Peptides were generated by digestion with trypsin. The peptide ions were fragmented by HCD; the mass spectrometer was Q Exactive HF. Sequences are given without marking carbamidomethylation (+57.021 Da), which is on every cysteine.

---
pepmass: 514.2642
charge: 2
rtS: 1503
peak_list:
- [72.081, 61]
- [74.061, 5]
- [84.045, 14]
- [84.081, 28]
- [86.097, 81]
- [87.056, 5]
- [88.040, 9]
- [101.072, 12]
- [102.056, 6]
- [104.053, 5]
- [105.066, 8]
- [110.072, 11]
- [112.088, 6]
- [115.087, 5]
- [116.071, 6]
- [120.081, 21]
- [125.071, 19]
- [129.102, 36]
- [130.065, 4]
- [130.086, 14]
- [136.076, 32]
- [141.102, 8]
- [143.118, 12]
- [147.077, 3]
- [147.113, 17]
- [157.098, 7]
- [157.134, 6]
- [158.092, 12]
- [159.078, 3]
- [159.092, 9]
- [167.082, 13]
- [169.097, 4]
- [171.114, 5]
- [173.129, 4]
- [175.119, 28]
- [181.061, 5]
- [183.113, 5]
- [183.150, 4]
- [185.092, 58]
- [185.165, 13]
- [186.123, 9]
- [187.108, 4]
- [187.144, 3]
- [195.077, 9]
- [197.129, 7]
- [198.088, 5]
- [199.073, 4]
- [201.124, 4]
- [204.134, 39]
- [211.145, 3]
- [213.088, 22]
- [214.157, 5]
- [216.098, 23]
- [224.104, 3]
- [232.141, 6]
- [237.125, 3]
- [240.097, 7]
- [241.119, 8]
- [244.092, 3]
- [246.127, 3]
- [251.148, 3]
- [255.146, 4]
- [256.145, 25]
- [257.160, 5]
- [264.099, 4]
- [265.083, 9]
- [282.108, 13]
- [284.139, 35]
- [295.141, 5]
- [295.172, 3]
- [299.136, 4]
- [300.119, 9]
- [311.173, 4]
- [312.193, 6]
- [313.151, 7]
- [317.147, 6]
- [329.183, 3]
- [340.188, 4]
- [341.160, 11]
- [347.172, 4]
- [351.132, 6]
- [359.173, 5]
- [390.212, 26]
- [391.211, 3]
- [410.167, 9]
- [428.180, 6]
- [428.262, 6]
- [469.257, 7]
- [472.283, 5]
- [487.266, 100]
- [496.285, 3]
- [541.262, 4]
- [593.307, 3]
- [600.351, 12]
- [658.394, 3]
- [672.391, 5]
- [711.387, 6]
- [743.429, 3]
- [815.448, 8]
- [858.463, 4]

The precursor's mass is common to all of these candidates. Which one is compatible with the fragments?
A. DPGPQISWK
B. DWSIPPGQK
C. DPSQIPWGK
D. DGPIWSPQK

Final answer: C, DPSQIPWGK. Match counts for b and y ions: 3 for A, 1 for B, 10 for C and 1 for D.

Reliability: near certain, 99%
Assigned peaks:
84.045  imm. Q-17
84.081  imm. K-17
86.097  imm. L/I
88.040  a1
101.072  imm. Q
129.102  y1-18
130.086  y1-17
147.113  y1
159.092  imm. W
185.092  a2
186.123  y2-18
187.108  y2-17
195.077  b2-18
204.134  y2
213.088  b2
282.108  b3-18
295.141  internal-PSQ-18
300.119  b3
311.173  internal-SQI-18
313.151  internal-PSQ
329.183  internal-SQI
341.160  internal-PWG
390.212  y3
410.167  b4-18
428.180  b4
469.257  y4-18
487.266  y4
541.262  b5
600.351  y5
711.387  y6-17
815.448  y7